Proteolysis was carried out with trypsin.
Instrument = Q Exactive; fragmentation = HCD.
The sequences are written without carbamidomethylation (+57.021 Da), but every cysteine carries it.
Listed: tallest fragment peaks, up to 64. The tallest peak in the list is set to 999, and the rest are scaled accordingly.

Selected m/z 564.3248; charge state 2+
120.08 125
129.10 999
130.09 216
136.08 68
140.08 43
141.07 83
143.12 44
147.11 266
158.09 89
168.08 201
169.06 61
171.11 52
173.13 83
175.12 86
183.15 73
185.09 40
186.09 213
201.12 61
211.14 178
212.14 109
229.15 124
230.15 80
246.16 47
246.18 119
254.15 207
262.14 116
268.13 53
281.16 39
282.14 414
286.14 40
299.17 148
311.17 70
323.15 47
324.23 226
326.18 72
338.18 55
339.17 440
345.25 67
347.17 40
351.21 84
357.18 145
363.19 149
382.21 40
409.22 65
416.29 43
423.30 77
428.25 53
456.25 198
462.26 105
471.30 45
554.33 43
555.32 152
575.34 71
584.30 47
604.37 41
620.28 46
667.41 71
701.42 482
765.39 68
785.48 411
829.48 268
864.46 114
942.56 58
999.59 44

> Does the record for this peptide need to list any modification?
Modifications to report: none.

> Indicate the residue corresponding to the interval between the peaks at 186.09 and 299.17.
The match is leucine or isoleucine (L/I): gap 113.08, residue mass 113.08.

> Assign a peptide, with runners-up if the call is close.
- QGIGAPSTAVVK - 99%

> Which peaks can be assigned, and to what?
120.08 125 unassigned
129.10 999 y1-H2O
130.09 216 y1-NH3
136.08 68 unassigned
140.08 43 unassigned
141.07 83 unassigned
143.12 44 GI-CO internal
147.11 266 y1
158.09 89 a2
168.08 201 b2-H2O
169.06 61 b2-NH3
171.11 52 GI internal
173.13 83 unassigned
175.12 86 unassigned
183.15 73 unassigned
185.09 40 PS internal
186.09 213 b2
201.12 61 unassigned
211.14 178 unassigned
212.14 109 unassigned
229.15 124 y2-NH3
230.15 80 unassigned
246.16 47 unassigned
246.18 119 y2
254.15 207 unassigned
262.14 116 unassigned
268.13 53 PST-H2O internal
281.16 39 b3-H2O
282.14 414 b3-NH3
286.14 40 PST internal
299.17 148 b3
311.17 70 unassigned
323.15 47 unassigned
324.23 226 unassigned
326.18 72 unassigned
338.18 55 b4-H2O
339.17 440 b4-NH3
345.25 67 y3
347.17 40 unassigned
351.21 84 y7 2+
357.18 145 APST internal
363.19 149 unassigned
382.21 40 unassigned
409.22 65 b5-H2O
416.29 43 y4
423.30 77 unassigned
428.25 53 unassigned
456.25 198 PSTAV internal
462.26 105 unassigned
471.30 45 unassigned
554.33 43 unassigned
555.32 152 prec-H2O 2+
575.34 71 unassigned
584.30 47 unassigned
604.37 41 y6
620.28 46 unassigned
667.41 71 unassigned
701.42 482 y7
765.39 68 b9-H2O
785.48 411 unassigned
829.48 268 y9
864.46 114 b10-H2O
942.56 58 y10
999.59 44 y11

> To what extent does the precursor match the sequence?
m/z (calc) = 564.3246; error = +0.4 ppm.

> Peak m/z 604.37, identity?
m/z 604.37, ion y6, the last 6 residues (STAVVK), charge 1+.

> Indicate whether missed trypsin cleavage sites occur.
Zero.